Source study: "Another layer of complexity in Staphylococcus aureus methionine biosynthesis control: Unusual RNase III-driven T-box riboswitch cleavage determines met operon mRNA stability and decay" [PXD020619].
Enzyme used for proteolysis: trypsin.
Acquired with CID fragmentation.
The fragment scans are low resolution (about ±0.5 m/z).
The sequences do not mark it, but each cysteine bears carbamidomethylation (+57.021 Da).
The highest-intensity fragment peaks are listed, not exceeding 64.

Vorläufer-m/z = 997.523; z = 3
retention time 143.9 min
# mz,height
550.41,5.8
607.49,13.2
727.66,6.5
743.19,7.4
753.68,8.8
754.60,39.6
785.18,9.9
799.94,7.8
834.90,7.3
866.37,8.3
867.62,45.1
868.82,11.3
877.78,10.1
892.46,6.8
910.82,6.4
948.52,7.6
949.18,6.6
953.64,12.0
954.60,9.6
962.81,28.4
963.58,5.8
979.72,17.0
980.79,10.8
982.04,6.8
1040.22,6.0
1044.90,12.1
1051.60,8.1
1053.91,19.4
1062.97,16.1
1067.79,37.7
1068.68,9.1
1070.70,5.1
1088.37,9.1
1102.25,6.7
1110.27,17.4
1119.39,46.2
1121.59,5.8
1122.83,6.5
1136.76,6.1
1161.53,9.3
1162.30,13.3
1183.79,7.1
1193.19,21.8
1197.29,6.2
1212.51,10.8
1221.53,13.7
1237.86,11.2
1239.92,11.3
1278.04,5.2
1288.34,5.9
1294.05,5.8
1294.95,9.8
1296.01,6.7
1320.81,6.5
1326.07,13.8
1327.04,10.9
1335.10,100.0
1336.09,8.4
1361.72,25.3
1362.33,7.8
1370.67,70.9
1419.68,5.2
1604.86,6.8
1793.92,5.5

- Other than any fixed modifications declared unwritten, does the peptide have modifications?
  Yes, the peptide is modified: a heavy SILAC label on K28.

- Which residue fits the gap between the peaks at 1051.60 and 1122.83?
  The difference is 71.23, which corresponds to alanine (A), residue mass 71.04.

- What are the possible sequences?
    NFDVIHPLDAPYDAQGGLSILFGNIAPK(+8.01) (prob. 0.99)

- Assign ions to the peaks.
  550.41 = y5; 607.49 = y6; 754.60 = y7; 867.62 = y8; 1067.79 = y10; 1237.86 = y12; 1294.95 = y13; 1051.60 = b9; 1122.83 = b10; 785.18 = b14^2; 1062.97 = b20^2; 1119.39 = b21^2; 1221.53 = b23^2; 1335.10 = b25^2; 1370.67 = b26^2; 1793.92 = b17-17; 1053.91 = b20-18^2; 1110.27 = b21-18^2; 1183.79 = b22-18^2; 1212.51 = b23-18^2; 1326.07 = b25-18^2; 877.78 = b16^2 or y17-18^2; 953.64 = b18-18^2 or y27-18^3; 962.81 = b18^2 or y9-18; 868.82 = y8 13C; 1068.68 = y10 13C; 1296.01 = y13 13C

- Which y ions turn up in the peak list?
  y5, y6, y7, y8, y10, y12 and y13.